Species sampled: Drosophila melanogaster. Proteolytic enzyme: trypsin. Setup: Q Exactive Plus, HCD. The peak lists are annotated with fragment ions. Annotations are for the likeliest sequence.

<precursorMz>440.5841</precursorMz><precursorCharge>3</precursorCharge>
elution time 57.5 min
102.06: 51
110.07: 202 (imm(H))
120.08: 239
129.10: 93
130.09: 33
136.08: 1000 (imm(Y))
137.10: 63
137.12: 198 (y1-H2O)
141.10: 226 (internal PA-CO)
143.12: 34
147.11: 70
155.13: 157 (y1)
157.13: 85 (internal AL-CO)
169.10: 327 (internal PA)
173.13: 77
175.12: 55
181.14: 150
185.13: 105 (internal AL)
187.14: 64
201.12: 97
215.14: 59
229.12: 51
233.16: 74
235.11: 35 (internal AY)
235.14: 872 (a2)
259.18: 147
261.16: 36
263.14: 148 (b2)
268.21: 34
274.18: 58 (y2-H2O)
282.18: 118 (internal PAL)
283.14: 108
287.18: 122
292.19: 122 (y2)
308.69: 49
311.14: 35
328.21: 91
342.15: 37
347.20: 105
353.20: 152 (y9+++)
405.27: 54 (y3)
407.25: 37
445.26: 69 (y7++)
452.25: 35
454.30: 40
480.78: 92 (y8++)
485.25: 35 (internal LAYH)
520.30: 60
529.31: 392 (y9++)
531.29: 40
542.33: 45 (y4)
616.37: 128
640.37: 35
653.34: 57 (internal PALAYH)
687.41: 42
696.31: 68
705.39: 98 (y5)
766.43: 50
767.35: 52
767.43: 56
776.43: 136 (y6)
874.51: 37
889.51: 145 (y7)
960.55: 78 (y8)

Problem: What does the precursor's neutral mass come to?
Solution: In daltons, 1318.730, from (m/z − 1.00728) × 3.

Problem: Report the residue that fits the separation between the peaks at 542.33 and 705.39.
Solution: The difference is 163.06, which corresponds to tyrosine (Y), residue mass 163.06.

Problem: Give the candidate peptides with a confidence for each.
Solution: YVPALAYHIHK[Label:13C(6)15N(2)] [0.99]